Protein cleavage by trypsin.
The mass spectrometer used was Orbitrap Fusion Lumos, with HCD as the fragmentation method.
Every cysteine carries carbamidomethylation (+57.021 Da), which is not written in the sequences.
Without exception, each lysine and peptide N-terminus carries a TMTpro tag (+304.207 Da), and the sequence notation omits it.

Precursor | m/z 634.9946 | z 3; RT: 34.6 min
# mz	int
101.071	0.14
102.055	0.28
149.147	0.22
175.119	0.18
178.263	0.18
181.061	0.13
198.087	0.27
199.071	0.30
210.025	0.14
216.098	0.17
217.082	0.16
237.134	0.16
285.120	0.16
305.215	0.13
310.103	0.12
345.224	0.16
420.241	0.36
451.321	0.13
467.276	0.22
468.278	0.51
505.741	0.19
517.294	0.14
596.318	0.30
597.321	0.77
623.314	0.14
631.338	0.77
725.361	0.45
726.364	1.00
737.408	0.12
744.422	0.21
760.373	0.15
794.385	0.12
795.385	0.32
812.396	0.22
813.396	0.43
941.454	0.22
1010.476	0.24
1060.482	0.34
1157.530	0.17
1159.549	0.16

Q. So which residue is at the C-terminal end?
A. Arginine, i.e. R.

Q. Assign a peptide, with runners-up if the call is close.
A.
1) DPNIVGNEHYDVAR [confident, 99%]

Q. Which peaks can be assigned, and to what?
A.
631.338 → b3
420.241 → b1
1060.482 → y9
102.055 → imm. E
744.422 → b4
175.119 → y1
1159.549 → y10
345.224 → y3
760.373 → y6
623.314 → y5
517.294 → b2
305.215 → tag ion

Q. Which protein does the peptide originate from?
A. ATP synthase F(1) complex catalytic subunit beta, mitochondrial (Atp5f1b, P56480), residues 409 to 422.

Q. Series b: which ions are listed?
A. b1, b2, b3 and b4.